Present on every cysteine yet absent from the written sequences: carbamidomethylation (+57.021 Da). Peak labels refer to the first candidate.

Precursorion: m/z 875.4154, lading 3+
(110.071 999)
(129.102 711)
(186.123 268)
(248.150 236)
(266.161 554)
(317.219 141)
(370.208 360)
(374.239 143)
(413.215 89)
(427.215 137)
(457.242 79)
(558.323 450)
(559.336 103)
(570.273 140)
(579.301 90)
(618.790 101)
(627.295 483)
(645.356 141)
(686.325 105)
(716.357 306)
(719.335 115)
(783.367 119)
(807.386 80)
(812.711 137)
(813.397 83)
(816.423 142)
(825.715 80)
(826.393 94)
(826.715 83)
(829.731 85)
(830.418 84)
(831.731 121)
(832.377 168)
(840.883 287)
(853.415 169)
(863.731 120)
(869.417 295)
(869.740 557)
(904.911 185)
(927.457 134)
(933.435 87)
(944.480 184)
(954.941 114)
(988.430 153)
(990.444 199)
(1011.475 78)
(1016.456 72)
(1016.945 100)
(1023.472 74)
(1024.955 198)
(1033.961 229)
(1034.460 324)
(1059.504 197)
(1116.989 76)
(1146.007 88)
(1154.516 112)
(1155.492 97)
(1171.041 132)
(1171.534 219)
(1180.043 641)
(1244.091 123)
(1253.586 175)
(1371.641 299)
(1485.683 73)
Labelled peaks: 110.071 = imm H | 1180.043 = y24++ | 869.740 = prec-NH3+++ | 266.161 = b2 | 627.295 = b12++ | 558.323 = y6 | 370.208 = internal PSGK | 1034.460 = b20++ isotope | 716.357 = b7 | 1371.641 = y14 | 869.417 = prec-H2O+++ | 840.883 = b16++ | 186.123 = internal KG | 248.150 = b2-H2O | 1033.961 = b20++ | 1171.534 = y24-NH3++ | 990.444 = b19++ | 1024.955 = b20-H2O++ | 1059.504 = y11 | 904.911 = b17++ | 944.480 = y10 | 1253.586 = b12 | 853.415 = b8 | 832.377 = b16-NH3++ | 374.239 = y4 | 816.423 = y9 | 645.356 = y7 | 317.219 = y3 | 570.273 = b11++ | 427.215 = b8++ | 927.457 = y10-NH3 | 1171.041 = y24-H2O++ | 1244.091 = y25++ | 783.367 = b15++ | 719.335 = b14++ | 954.941 = y19++ | 1154.516 = b23++ | 686.325 = y14++ | 618.790 = b12-NH3++ | 579.301 = b6 | 1146.007 = b23-NH3++ | 933.435 = b18++ | 829.731 = y25+++ | 807.386 = y16++ | 1011.475 = b10 | 1116.989 = b22-H2O++ | 1023.472 = y20++ | 1485.683 = y15
What it could be:
#1 HKGGQAHHGTQNPSQDQGNSPSGKGL - high, 99%
Modified residues: none | Elemental formula: C106H166N40O39 | Backbone bonds with an ion: 17 of 25 | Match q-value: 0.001 | Order not shown by the fragments: G3-A6, G9-T10, P13-S14, P21-S22, K24-L26

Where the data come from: Source organism: Homo sapiens. The study assesses protamine isoforms and post-translational modifications in human sperm to find how they differ in infertile men with reduced sperm motility or low sperm count. Sperm from fertile normozoospermic men, infertile asthenozoospermic men and infertile oligoasthenoteratozoospermic men were analysed by top-down and bottom-up LC-MS. These bottom-up runs digest gel-isolated protamine bands with trypsin, chymotrypsin or elastase. Hypotonic sperm lysis, reduction/alkylation, HCl acid extraction and TCA precipitation of protamines; SDS-PAGE protamine 1/2 bands digested with trypsin, chymotrypsin or elastase; nanoLC C18 30 min gradient, Orbitrap Fusion Lumos data-dependent MS/MS. Conditions of this sample: material: sperm; extract: acid-extracted protamines, gel bands of protamine 1 and 2. Enzyme: chymotrypsin. Acquired on Orbitrap Fusion Lumos.